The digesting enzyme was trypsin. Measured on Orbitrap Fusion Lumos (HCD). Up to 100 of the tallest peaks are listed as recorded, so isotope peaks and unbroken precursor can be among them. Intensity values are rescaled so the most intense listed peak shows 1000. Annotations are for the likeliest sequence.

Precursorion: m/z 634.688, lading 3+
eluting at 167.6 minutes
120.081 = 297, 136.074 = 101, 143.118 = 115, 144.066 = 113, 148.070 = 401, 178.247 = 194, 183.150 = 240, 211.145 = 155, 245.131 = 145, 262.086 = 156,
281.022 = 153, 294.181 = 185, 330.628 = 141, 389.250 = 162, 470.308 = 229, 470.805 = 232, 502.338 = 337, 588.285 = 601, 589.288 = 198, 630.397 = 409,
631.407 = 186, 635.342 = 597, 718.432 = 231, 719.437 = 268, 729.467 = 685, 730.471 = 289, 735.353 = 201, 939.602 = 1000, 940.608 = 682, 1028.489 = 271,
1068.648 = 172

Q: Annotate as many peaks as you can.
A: 389.25 is y3 +ITR; 502.34 is y4 +L; 630.40 is y5 +Q; 729.47 is y6 +V; 939.60 is y8 +PI; 470.31 is y8 2+; 1068.65 is y9 +E; 262.09 is b2 +NM(ox); 588.29 is b5 +INV; 735.35 is b6 +F; 183.15 is internal-PI-CO; 211.15 is internal-PI; 120.08 is imm F; 470.81 is y8 2+ isotope; 589.29 is b5 isotope; 730.47 is y6 isotope; 940.61 is y8 isotope

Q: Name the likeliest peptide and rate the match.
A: NM(ox)INVFVEPIVQLITR (secure, 99%)

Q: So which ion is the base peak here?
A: m/z 939.602 is due to y8, that is, the last 8 residues (PIVQLITR), charge 1+.

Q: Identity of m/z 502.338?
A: For m/z 502.338, the assignment is y4: the last 4 residues (LITR), charge 1+.